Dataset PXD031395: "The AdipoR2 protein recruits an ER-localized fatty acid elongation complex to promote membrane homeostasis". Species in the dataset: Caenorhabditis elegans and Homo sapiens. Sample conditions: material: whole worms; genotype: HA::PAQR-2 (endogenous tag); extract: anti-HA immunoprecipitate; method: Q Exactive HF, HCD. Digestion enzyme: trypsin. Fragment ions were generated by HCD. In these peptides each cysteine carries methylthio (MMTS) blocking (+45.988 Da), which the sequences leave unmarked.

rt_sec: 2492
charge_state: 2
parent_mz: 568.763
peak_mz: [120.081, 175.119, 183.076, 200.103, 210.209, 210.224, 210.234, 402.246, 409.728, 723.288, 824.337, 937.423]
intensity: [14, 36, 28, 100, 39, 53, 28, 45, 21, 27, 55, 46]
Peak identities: y1 175.119 | y4 402.246 | y7 723.288 | y8 824.337 | y9 937.423 | b2 200.103 | b2-NH3 183.076
Sequences that fit: {"AQITCGN[Deamidated]GGIR": "98%"}
Calculated monoisotopic mass: 1135.5114 Da
Matched intensity: 69%
Cleavages seen: 5 of 10
Species: Caenorhabditis elegans
Precursor neutral mass: 1135.511 Da
Order taken from the database: A1-Q2, C5-N7, G8-I10